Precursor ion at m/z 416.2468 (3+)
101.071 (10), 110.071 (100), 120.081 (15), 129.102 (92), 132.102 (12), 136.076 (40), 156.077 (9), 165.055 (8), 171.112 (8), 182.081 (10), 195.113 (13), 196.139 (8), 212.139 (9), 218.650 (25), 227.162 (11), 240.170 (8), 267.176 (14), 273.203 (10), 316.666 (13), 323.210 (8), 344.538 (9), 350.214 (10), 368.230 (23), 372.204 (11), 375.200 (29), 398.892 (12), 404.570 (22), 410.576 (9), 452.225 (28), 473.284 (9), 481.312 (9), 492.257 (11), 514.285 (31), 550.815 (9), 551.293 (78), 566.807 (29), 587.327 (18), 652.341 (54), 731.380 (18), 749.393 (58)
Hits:
#1 KKLQPTVRNY (0.99)
Monoisotopic mass: 1245.7194 Da
Matched intensity: 49%
Bonds covered: 6 of 9
Measured neutral mass: 1245.719 Da
Order taken from the database: L3-Q4, R8-N9
Ions assigned:
Q immonium	101.071
b2++	129.102
Y immonium	136.076
y1	182.081
b2-NH3	240.170
y6++	375.200
y3	452.225
b4-NH3	481.312
y9-H2O++	550.815
y4	551.293
y5	652.341
y6-H2O	731.380
y6	749.393

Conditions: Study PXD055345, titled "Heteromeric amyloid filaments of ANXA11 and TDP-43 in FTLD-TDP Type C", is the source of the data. The sample was taken from Homo sapiens. Recorded for this sample: material: prefrontal cortex, sarkosyl-insoluble filament extract; clinical group: FTLD-TDP type C; extract: sarkosyl-insoluble, chymotrypsin digest; fraction: 3. Proteins were cut into peptides with chymotrypsin. Acquisition: HCD on Q Exactive Plus.